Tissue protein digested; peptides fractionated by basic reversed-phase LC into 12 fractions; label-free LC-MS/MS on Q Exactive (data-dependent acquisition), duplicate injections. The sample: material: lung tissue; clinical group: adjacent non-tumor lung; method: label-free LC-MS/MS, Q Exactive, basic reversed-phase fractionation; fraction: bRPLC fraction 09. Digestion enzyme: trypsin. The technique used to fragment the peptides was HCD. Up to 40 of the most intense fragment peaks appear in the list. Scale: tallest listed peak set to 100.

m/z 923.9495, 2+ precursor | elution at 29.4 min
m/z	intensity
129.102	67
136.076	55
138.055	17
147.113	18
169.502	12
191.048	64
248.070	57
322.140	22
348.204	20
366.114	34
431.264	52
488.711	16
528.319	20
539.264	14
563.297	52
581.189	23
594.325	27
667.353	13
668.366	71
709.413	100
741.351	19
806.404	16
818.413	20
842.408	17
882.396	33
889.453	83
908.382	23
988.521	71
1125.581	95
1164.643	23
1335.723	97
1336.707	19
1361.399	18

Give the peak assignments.
147.113 -> y1; 431.264 -> y4; 594.325 -> y5; 818.413 -> y7; 889.453 -> y8; 988.521 -> y9; 1125.581 -> y10; 563.297 -> y10++; 1335.723 -> y12; 668.366 -> y12++; 191.048 -> b1; 248.070 -> b2; 129.102 -> y1-H2O; 322.140 -> internal GYT; 348.204 -> internal PLH; 136.076 -> immonium Y

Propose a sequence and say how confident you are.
{"[Carbamyl]-M[Oxidation]GYTPLHVASHYGNIK": "99%"}

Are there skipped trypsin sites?
No site was missed.

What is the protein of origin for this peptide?
Ankyrin-1 (ANK1, P16157), residues 700 to 715.